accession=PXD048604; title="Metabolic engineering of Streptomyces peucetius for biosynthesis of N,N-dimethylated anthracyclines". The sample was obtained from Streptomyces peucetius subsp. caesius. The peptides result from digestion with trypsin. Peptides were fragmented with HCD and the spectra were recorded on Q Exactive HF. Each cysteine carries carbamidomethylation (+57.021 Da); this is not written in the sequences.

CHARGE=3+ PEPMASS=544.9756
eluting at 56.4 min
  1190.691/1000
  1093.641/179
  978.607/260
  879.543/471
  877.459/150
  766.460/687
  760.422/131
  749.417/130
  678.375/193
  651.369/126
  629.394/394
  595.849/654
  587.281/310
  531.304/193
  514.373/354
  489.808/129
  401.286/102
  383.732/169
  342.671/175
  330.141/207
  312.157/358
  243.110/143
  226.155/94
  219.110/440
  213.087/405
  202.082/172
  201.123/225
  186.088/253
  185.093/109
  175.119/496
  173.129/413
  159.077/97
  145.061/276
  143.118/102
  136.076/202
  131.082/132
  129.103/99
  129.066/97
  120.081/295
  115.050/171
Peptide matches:
1. ISGGQPDVLHDLLLR - secure
Elemental formula: C72H121N21O22 | Calculated monoisotopic mass: 1631.8995 Da | Error: +3.3 ppm | Intensity explained: 74% | Precursor neutral mass: 1631.905 Da | Residues the ladder does not order: G3-Q5
Matched peaks:
  1190.691/1000 <y10>
  1093.641/179 <y9>
  978.607/260 <y8>
  879.543/471 <y7>
  877.459/150 <?>
  766.460/687 <y6>
  760.422/131 <y14^2>
  749.417/130 <?>
  678.375/193 <?>
  651.369/126 <y11-NH3^2>
  629.394/394 <y5>
  595.849/654 <y10^2>
  587.281/310 <?>
  531.304/193 <?>
  514.373/354 <y4>
  489.808/129 <y8^2>
  401.286/102 <y3>
  383.732/169 <y6^2>
  342.671/175 <?>
  330.141/207 <int. SGGQ>
  312.157/358 <int. PDV>
  243.110/143 <int. GGQ>
  226.155/94 <?>
  219.110/440 <?>
  213.087/405 <int. PD>
  202.082/172 <int. SGG>
  201.123/225 <b2>
  186.088/253 <int. GQ>
  185.093/109 <int. PD-CO>
  175.119/496 <y1>
  173.129/413 <a2>
  159.077/97 <?>
  145.061/276 <int. SG>
  143.118/102 <?>
  136.076/202 <?>
  131.082/132 <?>
  129.103/99 <?>
  129.066/97 <?>
  120.081/295 <?>
  115.050/171 <int. GG>